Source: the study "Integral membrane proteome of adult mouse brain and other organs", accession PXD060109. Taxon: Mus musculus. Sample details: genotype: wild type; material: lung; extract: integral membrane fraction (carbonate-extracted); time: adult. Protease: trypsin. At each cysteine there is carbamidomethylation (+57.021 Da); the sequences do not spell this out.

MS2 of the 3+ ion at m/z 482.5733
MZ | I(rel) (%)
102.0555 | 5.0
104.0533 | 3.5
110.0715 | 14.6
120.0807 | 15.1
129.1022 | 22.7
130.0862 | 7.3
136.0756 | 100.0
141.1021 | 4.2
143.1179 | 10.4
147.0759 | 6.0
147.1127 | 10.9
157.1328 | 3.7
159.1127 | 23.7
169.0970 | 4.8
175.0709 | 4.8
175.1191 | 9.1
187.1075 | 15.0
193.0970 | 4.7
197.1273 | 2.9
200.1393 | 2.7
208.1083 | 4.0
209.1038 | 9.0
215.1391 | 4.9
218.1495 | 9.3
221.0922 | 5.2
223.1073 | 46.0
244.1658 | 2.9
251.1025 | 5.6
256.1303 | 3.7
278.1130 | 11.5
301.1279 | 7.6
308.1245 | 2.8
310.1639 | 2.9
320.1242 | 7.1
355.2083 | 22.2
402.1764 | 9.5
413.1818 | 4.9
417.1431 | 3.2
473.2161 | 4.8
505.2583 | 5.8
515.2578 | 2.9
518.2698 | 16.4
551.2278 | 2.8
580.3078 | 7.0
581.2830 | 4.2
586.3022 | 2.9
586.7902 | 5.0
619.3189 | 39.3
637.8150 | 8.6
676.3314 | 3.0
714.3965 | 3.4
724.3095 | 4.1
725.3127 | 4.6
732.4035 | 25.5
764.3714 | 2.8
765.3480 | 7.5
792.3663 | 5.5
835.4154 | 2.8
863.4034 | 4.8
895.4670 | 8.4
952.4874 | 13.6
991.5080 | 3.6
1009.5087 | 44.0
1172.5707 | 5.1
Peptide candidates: {"VSSYGGYLTYHAK": 0.99}
Modified residues: none | Explained intensity: 80% | Protein: Laminin subunit alpha-3 (Lama3, Q61789) | Location: 1526-1538 | Species: Mus musculus | Observed mass: 1444.698 Da | Residues whose order the peaks leave open: V1-S2
Annotated peaks:
ion	m/z
imm H	110.0715
y1-H2O	129.1022
y1-NH3	130.0862
imm Y	136.0756
internal-SS-CO	147.0759
y1	147.1127
a2	159.1127
b2-H2O	169.0970
internal-SS	175.0709
b2	187.1075
internal-YG-CO	193.0970
internal-LT-H2O	197.1273
y2-H2O	200.1393
internal-HA	209.1038
internal-LT	215.1391
y2	218.1495
internal-YG	221.0922
internal-SY-CO	223.1073
internal-SY	251.1025
b3-H2O	256.1303
internal-YGG	278.1130
internal-YH	301.1279
internal-SYG	308.1245
y5(2+)	310.1639
y3	355.2083
internal-TYH	402.1764
internal-TYHA	473.2161
y9(2+)	505.2583
internal-LTYH	515.2578
y4	518.2698
y10(2+)	586.7902
y5	619.3189
y6-H2O	714.3965
y6	732.4035
y7	895.4670
y8	952.4874
y9	1009.5087
y10	1172.5707